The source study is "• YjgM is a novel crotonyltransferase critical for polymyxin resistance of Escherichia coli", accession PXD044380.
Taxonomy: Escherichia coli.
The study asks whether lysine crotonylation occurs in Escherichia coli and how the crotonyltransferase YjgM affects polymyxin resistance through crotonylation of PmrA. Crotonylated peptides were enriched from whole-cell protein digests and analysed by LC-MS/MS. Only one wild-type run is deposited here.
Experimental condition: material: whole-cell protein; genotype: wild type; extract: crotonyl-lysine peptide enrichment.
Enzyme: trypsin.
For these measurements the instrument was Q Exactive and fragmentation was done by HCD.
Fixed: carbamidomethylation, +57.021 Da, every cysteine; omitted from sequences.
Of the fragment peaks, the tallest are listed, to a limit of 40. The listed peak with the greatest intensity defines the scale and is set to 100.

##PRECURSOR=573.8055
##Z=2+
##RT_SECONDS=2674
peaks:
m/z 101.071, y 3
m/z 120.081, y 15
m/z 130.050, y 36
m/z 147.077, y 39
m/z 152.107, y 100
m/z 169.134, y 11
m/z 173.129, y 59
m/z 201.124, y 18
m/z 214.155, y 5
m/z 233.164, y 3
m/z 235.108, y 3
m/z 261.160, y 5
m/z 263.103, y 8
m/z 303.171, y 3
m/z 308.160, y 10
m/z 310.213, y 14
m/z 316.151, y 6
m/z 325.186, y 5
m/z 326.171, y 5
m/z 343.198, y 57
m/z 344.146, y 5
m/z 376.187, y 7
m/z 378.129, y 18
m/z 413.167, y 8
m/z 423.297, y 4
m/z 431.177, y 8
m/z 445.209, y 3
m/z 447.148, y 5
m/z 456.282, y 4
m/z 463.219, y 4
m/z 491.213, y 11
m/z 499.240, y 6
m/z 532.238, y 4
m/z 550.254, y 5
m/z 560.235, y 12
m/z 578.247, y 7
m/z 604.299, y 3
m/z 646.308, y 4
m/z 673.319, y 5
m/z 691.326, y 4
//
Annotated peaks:
ion	m/z
immonium Q	101.071
immonium F	120.081
y1-NH3	130.050
y1	147.077
a2	173.129
b2	201.124
internal FL-CO	233.164
internal DF-CO	235.108
internal FL	261.160
internal DF	263.103
internal IK[Crotonyl]	310.213
b3	316.151
y2-H2O	325.186
y2-NH3	326.171
y2	343.198
internal LDD	344.146
internal DFL	376.187
internal DDF	378.129
b4-H2O	413.167
internal LIK[Crotonyl]	423.297
b4	431.177
y3	456.282
internal LDDF	491.213
a5	550.254
b5-H2O	560.235
b5	578.247
b6-H2O	673.319
b6	691.326
ID: SLDDFLIK[Crotonyl]Q
Conf.: high
Molecular formula: C53H83N11O17
Theoretical neutral mass: 1145.5968 Da
Explained intensity: 70%
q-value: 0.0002
Measured neutral mass: 1145.596 Da
Residues whose order the peaks leave open: S1-L2